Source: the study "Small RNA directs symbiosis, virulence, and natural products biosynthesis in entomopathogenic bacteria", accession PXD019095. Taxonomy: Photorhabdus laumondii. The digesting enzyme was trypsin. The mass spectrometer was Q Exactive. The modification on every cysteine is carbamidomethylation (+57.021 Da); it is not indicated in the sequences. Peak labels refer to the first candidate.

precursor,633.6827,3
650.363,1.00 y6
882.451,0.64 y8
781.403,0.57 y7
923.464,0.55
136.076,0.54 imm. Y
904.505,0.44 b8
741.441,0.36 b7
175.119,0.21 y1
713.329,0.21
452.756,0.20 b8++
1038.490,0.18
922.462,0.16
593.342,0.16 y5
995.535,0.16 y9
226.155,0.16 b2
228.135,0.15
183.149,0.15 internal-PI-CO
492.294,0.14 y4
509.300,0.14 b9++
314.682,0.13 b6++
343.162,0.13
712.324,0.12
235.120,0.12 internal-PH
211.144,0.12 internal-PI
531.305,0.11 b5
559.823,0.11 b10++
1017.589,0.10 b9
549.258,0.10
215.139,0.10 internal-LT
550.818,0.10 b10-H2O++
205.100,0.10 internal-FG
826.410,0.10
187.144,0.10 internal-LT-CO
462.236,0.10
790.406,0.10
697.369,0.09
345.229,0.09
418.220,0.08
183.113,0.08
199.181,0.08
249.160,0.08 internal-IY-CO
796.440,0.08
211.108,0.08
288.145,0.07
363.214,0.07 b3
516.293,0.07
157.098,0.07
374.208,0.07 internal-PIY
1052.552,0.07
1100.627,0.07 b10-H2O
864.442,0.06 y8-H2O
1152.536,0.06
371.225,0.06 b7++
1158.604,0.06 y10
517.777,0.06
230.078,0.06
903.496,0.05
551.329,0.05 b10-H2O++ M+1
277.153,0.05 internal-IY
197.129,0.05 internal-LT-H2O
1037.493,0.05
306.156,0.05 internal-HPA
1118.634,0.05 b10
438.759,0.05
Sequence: KPHPAPIYLTMGTFGLR 0.99
Mods: none; Monoisotopic mass: 1898.0237 Da; Precursor error: +1.4 ppm; Bond coverage: 12 of 16; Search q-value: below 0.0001; Protein: Phosphoglycolate phosphatase (plu0085, Q7NA60); Order not shown by the fragments: K1-P2, P4-A5, F14-L16
Probable second peptide in the scan: LNDPLYMGWR, charge 2, m/z 632.81; its peaks: b2 228.14, b3 343.16, y3 418.22, y4 549.26, y5 712.32, y7 922.46, y8 1037.49